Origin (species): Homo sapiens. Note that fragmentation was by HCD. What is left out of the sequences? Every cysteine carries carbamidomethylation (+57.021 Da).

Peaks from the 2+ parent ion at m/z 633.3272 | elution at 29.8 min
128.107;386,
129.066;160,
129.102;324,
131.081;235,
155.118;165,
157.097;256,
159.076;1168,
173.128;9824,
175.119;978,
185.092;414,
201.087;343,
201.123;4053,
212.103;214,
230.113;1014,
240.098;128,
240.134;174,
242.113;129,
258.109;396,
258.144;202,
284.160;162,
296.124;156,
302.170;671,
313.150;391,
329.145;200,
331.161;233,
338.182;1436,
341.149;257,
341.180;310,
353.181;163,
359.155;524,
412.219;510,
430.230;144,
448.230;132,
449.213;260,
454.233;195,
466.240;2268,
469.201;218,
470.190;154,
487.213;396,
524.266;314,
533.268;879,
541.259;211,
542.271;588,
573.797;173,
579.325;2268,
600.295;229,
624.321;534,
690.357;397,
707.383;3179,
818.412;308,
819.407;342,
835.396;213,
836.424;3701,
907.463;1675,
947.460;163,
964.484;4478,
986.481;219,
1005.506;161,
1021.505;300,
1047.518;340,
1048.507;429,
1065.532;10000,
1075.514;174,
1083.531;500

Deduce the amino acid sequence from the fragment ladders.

Neutral mass 1264.640 Da (precursor m/z 633.3272, 2+).

We read the y series from the C-terminus, starting from water plus a proton (19.018):
y1 175.119: +156.101 = R
y2 338.182: +163.063 = Y
y3 466.240: +128.058 = Q
y4 579.325: +113.085 = L/I
y5 707.383: +128.058 = Q
y6 836.424: +129.041 = E
y7 907.463: +71.039 = A
y8 964.484: +57.021 = G
y9 1065.532: +101.048 = T
Delta (MH+ - last y): 200.12 = tentatively L/I + S, or T + V, order unknown

Stepping through the b ions from the N-terminus, beginning from a proton (1.007):
b2 201.123: +200.116 = tentatively L/I + S, or T + V, order unknown
b3 302.170: +101.047 = T
b(n) 430.230: +128.060 = tentatively Q, or A + G, order unknown

Combined: {200.116}TGAEQLQYR. These steps give only the mass of each gap. L = Leu or Ile.

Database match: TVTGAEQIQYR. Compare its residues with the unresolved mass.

Gap 200.116 -> TV (200.116)
Its calculated mass is 1264.641 Da, and the precursor gives 1264.640.

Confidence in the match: secure
Labelled peaks:
y1 +R 175.119
y2 +Y 338.182
y3 +Q 466.240
y4 +I 579.325
y5 +Q 707.383
y6 +E 836.424
y7 +A 907.463
y7^2+ 454.233
y8 +G 964.484
y9 +T 1065.532
y9^2+ 533.268
b2 +TV 201.123
b3 +T 302.170
b5 +GA 430.230
y3-H2O 448.230
y3-NH3 449.213
y5-NH3 690.357
y6-H2O 818.412
y6-NH3 819.407
y8-NH3 947.460
y9-H2O 1047.518
y9-NH3 1048.507
y9-H2O^2+ 524.266
y10-H2O^2+ 573.797
b3-H2O 284.160
b4-H2O 341.180
b5-H2O 412.219
b6-H2O 541.259
a2 173.128
prec-H2O^2+ 624.321
internal-GA 129.066
internal-TG-CO 131.081
internal-TG 159.076
internal-AE 201.087
internal-TGA-H2O 212.103
internal-TGA 230.113
internal-EQ-H2O 240.098
internal-VTG-H2O 240.134
internal-EQ 258.109
internal-VTG 258.144
internal-AEQ 329.145
internal-TGAE 359.155